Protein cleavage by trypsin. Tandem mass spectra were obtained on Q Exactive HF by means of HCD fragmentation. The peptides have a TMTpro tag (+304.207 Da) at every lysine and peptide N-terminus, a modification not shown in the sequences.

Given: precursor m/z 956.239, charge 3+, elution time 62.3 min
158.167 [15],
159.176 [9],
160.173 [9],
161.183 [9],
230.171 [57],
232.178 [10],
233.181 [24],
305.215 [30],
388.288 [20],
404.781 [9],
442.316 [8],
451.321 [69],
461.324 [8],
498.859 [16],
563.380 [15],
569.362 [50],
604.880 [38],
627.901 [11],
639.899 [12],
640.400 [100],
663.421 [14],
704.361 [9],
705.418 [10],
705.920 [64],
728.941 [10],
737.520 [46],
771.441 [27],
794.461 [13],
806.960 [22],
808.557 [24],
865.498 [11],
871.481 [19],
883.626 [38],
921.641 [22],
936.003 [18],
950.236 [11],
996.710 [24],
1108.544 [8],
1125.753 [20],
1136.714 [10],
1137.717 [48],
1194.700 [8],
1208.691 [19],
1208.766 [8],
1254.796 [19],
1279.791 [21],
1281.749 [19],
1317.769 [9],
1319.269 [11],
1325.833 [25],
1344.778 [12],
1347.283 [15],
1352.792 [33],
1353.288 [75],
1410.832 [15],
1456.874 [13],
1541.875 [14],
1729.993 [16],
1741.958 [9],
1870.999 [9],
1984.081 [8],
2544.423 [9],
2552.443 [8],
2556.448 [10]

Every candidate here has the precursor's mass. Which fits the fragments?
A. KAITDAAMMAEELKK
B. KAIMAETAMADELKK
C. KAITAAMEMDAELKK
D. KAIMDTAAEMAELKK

A. Ion matches (b and y): 37 for A, 18 for B, 18 for C and 22 for D.

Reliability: confident, 99%
Matched peaks:
  305.215 whole tag
  404.781 b2++
  442.316 y2++
  451.321 y1
  461.324 b3++
  498.859 y3++
  563.380 y4++
  569.362 b5++
  604.880 b6++
  627.901 y5++
  640.400 b7++
  663.421 y6++
  705.920 b8++
  728.941 y7++
  737.520 b1
  771.441 b9++
  794.461 y8++
  806.960 b10++
  808.557 b2
  865.498 y10++
  871.481 b11++
  883.626 y2
  921.641 b3
  936.003 b12++
  950.236 precursor-H2O+++
  996.710 y3
  1125.753 y4
  1137.717 b5
  1208.691 b14++
  1254.796 y5
  1279.791 b7
  1325.833 y6
  1410.832 b8
  1456.874 y7
  1541.875 b9
  1729.993 y10
  1741.958 b11
  1870.999 b12
  1984.081 b13